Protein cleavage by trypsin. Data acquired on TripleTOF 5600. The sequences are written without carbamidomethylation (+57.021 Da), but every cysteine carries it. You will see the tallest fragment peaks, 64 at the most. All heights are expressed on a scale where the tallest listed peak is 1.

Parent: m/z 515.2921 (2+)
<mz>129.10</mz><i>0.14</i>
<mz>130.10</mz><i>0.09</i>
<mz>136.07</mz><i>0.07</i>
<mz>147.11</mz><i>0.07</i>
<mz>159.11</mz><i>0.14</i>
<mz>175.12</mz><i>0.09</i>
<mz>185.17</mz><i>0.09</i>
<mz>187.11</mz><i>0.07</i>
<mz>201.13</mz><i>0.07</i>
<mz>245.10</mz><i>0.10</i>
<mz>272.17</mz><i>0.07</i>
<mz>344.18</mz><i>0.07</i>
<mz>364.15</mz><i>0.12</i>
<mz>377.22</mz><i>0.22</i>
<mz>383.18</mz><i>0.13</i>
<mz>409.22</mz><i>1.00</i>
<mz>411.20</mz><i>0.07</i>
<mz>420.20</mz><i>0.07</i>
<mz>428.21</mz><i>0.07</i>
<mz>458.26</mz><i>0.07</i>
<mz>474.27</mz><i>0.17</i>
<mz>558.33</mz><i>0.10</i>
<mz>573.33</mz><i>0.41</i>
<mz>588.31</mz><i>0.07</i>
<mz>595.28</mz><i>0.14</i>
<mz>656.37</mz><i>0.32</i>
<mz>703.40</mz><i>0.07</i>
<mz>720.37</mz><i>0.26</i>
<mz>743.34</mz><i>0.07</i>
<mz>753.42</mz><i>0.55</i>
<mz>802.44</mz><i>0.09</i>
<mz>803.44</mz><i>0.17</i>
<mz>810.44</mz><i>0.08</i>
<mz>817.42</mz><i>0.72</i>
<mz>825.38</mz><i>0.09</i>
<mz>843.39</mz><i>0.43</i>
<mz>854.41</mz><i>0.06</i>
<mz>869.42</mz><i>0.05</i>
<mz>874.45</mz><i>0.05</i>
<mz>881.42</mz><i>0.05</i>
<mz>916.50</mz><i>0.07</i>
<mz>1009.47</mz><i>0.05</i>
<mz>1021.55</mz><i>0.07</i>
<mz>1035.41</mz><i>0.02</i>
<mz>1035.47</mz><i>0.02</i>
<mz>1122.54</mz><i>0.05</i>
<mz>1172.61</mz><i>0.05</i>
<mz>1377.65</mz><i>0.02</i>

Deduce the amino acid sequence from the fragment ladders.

Precursor (2+) at m/z 515.2921: neutral mass 1028.570 Da.

y series, read from the C-terminus, starting from water plus a proton (19.018):
y1 175.12: +156.10 = R
y? 474.27: +299.15 = a gap (could be L/I + W, in either order)
y? 573.33: +99.06 = V
y? 720.37: +147.04 = M(+15.99)
y? 817.42: +97.05 = P
y? 916.50: +99.08 = V
From the final y ion to the full peptide (MH+): 113.08 = L/I

Combined: LVPM[+15.9949]V{299.15}R. These steps give only the mass of each gap. Mass does not tell L from I, so L stands for either.

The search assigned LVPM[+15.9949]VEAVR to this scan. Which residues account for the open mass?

EAV accounts for the 299.15 gap (calc. 299.148).
Peptide mass: 1028.569 Da (calculated).

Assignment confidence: very high
Fragment matches: 175.12 (y1), 474.27 (y4), 573.33 (y5), 720.37 (y6), 817.42 (y7), 409.22 (y7++), 916.50 (y8), 753.42 (y7-CH4SO), 377.22 (y7-CH4SO++), 185.17 (a2)